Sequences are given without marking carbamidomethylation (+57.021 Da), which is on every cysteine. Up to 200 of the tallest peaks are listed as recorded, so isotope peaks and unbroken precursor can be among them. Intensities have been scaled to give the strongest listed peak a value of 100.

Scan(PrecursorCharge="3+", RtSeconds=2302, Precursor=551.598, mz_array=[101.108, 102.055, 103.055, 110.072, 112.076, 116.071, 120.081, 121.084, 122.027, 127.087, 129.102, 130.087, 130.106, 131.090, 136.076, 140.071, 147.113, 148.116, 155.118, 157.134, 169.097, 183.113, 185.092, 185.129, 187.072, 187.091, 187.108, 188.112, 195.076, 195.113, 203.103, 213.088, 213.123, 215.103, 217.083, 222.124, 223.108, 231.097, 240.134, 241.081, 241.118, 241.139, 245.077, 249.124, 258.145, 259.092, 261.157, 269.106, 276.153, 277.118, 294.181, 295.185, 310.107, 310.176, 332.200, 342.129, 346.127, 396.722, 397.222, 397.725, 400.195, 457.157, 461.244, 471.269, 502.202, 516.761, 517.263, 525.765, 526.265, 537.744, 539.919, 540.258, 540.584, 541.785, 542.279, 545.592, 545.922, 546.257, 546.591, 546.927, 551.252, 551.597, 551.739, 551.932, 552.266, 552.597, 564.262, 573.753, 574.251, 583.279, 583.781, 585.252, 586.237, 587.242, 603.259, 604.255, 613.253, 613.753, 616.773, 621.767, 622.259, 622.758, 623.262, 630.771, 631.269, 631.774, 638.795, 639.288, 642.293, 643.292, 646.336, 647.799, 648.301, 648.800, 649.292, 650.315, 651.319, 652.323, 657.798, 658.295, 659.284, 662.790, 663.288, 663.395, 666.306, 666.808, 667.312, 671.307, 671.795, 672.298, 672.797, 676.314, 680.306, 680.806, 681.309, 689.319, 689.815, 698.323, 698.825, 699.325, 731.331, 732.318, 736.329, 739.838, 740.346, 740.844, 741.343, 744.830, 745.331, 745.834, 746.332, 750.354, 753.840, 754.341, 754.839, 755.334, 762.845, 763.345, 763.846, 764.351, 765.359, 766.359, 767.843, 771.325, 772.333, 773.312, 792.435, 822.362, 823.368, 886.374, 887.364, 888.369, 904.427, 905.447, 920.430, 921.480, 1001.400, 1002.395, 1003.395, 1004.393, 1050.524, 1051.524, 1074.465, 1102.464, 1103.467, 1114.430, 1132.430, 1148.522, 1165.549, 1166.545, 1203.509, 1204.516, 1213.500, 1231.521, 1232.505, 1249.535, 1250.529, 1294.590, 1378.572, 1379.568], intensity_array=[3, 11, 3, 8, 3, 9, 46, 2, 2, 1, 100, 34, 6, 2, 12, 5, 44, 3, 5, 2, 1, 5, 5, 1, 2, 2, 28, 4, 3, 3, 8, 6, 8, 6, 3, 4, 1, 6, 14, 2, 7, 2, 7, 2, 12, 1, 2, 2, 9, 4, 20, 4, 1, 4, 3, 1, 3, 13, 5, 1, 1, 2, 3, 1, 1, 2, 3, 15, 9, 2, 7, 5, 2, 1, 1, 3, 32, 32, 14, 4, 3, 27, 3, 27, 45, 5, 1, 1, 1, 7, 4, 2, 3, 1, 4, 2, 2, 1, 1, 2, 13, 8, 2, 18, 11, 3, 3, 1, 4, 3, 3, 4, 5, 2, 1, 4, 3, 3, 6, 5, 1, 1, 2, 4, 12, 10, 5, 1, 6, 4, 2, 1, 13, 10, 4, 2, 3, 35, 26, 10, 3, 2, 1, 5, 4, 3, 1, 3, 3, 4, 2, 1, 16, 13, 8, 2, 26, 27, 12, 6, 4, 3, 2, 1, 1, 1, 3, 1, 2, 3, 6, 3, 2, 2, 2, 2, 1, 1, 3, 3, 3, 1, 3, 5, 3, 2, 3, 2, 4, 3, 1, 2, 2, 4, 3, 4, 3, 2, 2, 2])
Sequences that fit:
1) KETEDEEERNVFK - 99%
Molecular formula: C69H109N19O28
Backbone bonds with an ion: 12 of 12
Protein match: Translational activator of cytochrome c oxidase 1 (TACO1, Q9BSH4)
Residues: 219-231
Taxon: Homo sapiens
Neutral mass: 1651.772 Da
Order taken from the database: none
What each peak is: a1 = 101.108; E immonium = 102.055; F immonium = 120.081; F immonium 13C = 121.084; y1-18 = 129.102; y1-17 = 130.087; y1-18 13C = 130.106; y1-17 13C = 131.090; y1 = 147.113; y1 13C = 148.116; int(ET-28) = 203.103; int(ET-18) = 213.088; int(ED-28) = 217.083; int(ET) = 231.097; b2-18 = 240.134; int(EE-18) = 241.081; b2-17 = 241.118; b2-18 13C = 241.139; int(ED) = 245.077; b2 = 258.145; int(EE) = 259.092; y2 = 294.181; y2 13C = 295.185; y5^2+ = 332.200; int(TED) = 346.127; y6^2+ = 396.722; y6^2+ 13C = 397.222; y6^2+ 13C2 = 397.725; int(ERN) = 400.195; y7^2+ = 461.244; y8-18^2+ = 516.761; y8^2+ = 525.765; y8^2+ 13C = 526.265; prec-18^3+ = 545.592; prec-17^3+ = 545.922; prec-17^3+ 13C = 546.257; prec-17^3+ 13C2 = 546.591; prec-17^3+ 13C3 = 546.927; prec^3+ = 551.597; prec^3+ 13C = 551.932; prec^3+ 13C2 = 552.266; prec^3+ 13C3 = 552.597; b9^2+ = 573.753; b9^2+ 13C = 574.251; y9^2+ = 583.279; y9^2+ 13C = 583.781; b5-18 = 585.252; b5-17 = 586.237; b5-17 13C = 587.242; b5 = 603.259; b10-18^2+ = 621.767; b10-17^2+ = 622.259; b10-17^2+ 13C = 622.758; b10-17^2+ 13C2 = 623.262; b10^2+ = 630.771; b10^2+ 13C = 631.269; b10^2+ 13C2 = 631.774; y10-18^2+ = 638.795; y10-17^2+ = 639.288; y10^2+ = 647.799; y10^2+ 13C = 648.301; y10^2+ 13C2 = 648.800; y5 = 663.395; b11-18^2+ = 671.307; b11-17^2+ = 671.795; b11-17^2+ 13C = 672.298; b11-17^2+ 13C2 = 672.797; b11^2+ = 680.306; b11^2+ 13C = 680.806; b11^2+ 13C2 = 681.309; y11-18^2+ = 689.319; y11-17^2+ = 689.815; y11^2+ = 698.323; y11^2+ 13C = 698.825; y11^2+ 13C2 = 699.325; b12-18^2+ = 744.830; b12-17^2+ = 745.331; b12-17^2+ 13C = 745.834; b12-17^2+ 13C2 = 746.332; b12^2+ = 753.840; b12^2+ 13C = 754.341; b12^2+ 13C2 = 754.839; b12^2+ 13C3 = 755.334; y12^2+ = 762.845; y12^2+ 13C = 763.345; y12^2+ 13C2 = 763.846; y12^2+ 13C3 = 764.351; y6 = 792.435; y7 = 921.480; y8 = 1050.524; y8 13C = 1051.524; y9-17 = 1148.522; y9 = 1165.549; y9 13C = 1166.545; y10 = 1294.590

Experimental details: Biological source: Homo sapiens. The sample: method: Q Exactive, LC-MS/MS. Fragmentation technique: HCD.